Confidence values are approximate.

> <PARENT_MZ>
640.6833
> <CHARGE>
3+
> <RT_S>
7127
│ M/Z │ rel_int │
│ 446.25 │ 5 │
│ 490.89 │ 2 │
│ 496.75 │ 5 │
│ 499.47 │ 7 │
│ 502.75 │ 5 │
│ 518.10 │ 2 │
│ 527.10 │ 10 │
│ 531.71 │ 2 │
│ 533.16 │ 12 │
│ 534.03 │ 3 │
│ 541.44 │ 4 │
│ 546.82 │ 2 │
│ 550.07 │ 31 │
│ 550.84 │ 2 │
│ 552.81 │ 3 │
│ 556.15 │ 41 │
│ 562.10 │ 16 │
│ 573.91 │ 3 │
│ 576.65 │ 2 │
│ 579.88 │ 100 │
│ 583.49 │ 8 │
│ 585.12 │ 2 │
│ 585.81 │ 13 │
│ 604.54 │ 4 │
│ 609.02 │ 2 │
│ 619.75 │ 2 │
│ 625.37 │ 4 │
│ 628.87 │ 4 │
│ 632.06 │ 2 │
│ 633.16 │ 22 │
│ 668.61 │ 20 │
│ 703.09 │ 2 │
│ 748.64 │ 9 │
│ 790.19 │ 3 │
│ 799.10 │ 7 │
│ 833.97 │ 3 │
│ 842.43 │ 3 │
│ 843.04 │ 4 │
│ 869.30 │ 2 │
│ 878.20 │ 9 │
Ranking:
* [+229.1629]-AHGVDK[+229.1629]VVAC[+57.0215]TSAF (confidence 0.99)
Modified residues: a TMT 6/10/11-plex tag on the N-terminus, a TMT 6/10/11-plex tag on K6 and carbamidomethylation on C10
Molecular formula: C79[13C]8H140N20[15N]2O24S
Theoretical neutral mass: 1919.0341 Da
Error: -3.1 ppm
Backbone bonds with an ion: 7 of 13
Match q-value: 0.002
Protein: Flavin reductase (NADPH) (Blvrb, A0A8I5ZUN1)
Protein's organism: Rattus norvegicus
Measured neutral mass: 1919.028 Da
Peptide ends: one end was not made by the enzyme
Order not fixed by the main ion series: A1-V7
Fragment assignments: y5 at 585.12, b7^2 at 583.49, b8^2 at 633.16, b9^2 at 668.61, b10^2 at 748.64, b11^2 at 799.10, b11^3 at 533.16, b12^2 at 842.43, b12^3 at 562.10, b13^2 at 878.20, b13^3 at 585.81

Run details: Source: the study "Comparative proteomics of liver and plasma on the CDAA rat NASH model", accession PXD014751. Organism(s): Rattus norvegicus. The sample: strain: Han Wistar (RjHan:WI); time: 12 weeks on diet; diet: CDAA and CSAA animals mixed in one TMT plex. The proteins had been digested by trypsin. MS instrument: Orbitrap Fusion Lumos | fragmentation: CID. The fragment scans are low resolution (about ±0.5 m/z).